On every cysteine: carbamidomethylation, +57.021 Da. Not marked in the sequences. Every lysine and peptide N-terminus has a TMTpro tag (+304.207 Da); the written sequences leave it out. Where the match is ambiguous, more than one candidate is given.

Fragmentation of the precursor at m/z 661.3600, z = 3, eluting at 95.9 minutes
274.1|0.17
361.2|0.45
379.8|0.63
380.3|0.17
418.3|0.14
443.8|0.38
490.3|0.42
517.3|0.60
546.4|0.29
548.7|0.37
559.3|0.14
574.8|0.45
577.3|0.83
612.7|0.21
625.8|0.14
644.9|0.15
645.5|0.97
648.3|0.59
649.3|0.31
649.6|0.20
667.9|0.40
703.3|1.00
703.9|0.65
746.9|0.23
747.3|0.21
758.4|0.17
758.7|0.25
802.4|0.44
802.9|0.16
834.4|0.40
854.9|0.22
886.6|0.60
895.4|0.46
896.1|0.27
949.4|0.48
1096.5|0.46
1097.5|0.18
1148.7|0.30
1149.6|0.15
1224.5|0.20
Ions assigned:
* 274.1 = y2
* 361.2 = y3
* 418.3 = b1
* 490.3 = y4
* 546.4 = b2
* 548.7 = y9^2
* 559.3 = y5-18
* 574.8 = b7^2
* 577.3 = y5
* 612.7 = y10^2
* 645.5 = b3
* 648.3 = y6
* 649.3 = y6 isotope
* 667.9 = b8^2
* 703.3 = b9^2
* 746.9 = b10^2
* 758.4 = b4
* 802.4 = b11-18^2
* 834.4 = y7
* 854.9 = b12^2
* 886.6 = b5
* 895.4 = b13-18^2
* 949.4 = y8
* 1096.5 = y9
* 1097.5 = y9 isotope
* 1148.7 = b7
* 1149.6 = b7 isotope
* 1224.5 = y10
What it could be:
#1 LQVLQFDWASESVR - 99%
Modified residues: only the fixed ones
Formula: C84[13C]7H141N21[15N]2O26
Intensity explained: 74%
Bond coverage: 12 of 13
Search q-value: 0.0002
From protein: Putative membrane protein (KY5_4282c, A0A291QBX6)
Taxon: Streptomyces formicae
Precursor neutral mass: 1981.058 Da

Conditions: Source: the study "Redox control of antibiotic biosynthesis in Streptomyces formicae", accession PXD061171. The biological material was derived from Streptomyces formicae. Digested with trypsin. Note that the data were acquired on Orbitrap Eclipse with CID fragmentation. Fragments were measured at unit resolution, so match them within 0.5 m/z.